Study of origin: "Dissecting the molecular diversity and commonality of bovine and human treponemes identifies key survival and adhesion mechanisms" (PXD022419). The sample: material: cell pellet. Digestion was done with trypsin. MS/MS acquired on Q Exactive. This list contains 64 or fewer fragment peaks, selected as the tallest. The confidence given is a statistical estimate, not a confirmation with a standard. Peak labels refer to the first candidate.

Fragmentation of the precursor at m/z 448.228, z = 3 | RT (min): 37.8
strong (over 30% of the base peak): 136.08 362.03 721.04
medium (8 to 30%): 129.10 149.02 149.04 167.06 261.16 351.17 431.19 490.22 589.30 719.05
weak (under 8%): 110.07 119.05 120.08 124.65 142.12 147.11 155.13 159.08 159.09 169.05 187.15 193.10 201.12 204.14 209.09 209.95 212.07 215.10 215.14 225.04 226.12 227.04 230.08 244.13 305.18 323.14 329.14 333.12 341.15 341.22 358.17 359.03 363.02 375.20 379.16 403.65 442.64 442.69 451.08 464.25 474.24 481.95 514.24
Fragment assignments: 147.11: y1 +K; 261.16: y2 +N; 375.20: y3 +N; 490.22: y4 +D; 589.30: y5 +V; 215.14: b2 +LT; 129.10: y1-H2O; 244.13: y2-NH3; 358.17: y3-NH3; 474.24: b5-H2O; 187.15: a2; 329.14: internal VDN; 379.16: internal TGGY; 136.08: imm(Y)
Best hit: LTGGYYVVDNNK
Probability: 99%
Molecular formula: C60H91N15O20
Theoretical neutral mass: 1341.6565 Da
Explained intensity: 44%
Bond coverage: 6 of 11